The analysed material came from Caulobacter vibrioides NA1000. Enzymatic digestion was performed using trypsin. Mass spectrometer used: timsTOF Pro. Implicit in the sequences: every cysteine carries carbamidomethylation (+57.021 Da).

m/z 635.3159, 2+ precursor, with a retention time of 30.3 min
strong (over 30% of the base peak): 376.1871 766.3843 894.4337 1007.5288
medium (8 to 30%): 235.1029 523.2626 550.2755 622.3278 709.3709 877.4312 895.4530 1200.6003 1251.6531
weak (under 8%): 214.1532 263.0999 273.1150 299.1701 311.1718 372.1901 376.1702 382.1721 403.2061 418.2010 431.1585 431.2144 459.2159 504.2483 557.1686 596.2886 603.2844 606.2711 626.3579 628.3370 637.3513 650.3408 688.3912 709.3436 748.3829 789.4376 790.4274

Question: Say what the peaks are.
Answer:
b2: 263.0999
int(IQG): 299.1701
int(QGSV): 372.1901
b3: 376.1871
b4: 504.2483
y4: 523.2626
y5: 622.3278
y6: 709.3709
y7-H2O: 748.3829
y7: 766.3843
y8-NH3: 877.4312
y8: 894.4337
y9: 1007.5288

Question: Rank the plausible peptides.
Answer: DFIQGSVNYAR
Conf.: almost certain
Other candidates: -